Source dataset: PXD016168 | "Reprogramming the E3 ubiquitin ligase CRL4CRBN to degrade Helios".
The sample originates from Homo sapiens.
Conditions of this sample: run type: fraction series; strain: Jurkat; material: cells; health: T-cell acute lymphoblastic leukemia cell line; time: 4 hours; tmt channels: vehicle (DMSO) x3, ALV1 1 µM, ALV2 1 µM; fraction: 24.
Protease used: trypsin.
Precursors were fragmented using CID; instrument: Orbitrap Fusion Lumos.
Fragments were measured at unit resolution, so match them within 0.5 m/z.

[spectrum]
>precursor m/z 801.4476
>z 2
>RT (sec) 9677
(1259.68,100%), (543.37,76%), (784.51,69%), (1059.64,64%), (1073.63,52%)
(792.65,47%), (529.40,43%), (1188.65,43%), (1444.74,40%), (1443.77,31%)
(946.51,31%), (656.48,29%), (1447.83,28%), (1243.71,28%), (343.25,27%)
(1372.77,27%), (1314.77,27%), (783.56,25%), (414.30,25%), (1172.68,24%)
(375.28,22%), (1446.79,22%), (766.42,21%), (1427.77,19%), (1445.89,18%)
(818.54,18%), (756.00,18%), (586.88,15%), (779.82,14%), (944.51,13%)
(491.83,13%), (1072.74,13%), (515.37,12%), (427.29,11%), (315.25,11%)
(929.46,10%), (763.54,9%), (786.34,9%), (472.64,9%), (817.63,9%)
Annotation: 529.40 y5; 818.54 y7; 946.51 y8; 1059.64 y9; 1188.65 y10; 1259.68 y11; 343.25 b1; 414.30 b2; 543.37 b3; 656.48 b4; 784.51 b5; 944.51 b6; 1073.63 b7; 1172.68 b8; 1243.71 b9; 1314.77 b10; 1427.77 b11; 929.46 y8-NH3; 766.42 b5-H2O; 315.25 a1; 515.37 a3; 792.65 precursor-H2O^2
Peptide call: [TMT6plex]-LAELQC[Carbamidomethyl]EVAALR
Confidence: very strong, 99%
Modified residues: a TMT 6/10/11-plex tag on the N-terminus and carbamidomethylation on C6
Theoretical neutral mass: 1600.8810 Da
Share of listed intensity explained: 70%
Source protein: RAS protein activator like-3 (RASAL3, Q86YV0)
Organism: Homo sapiens
Neutral mass: 1600.881 Da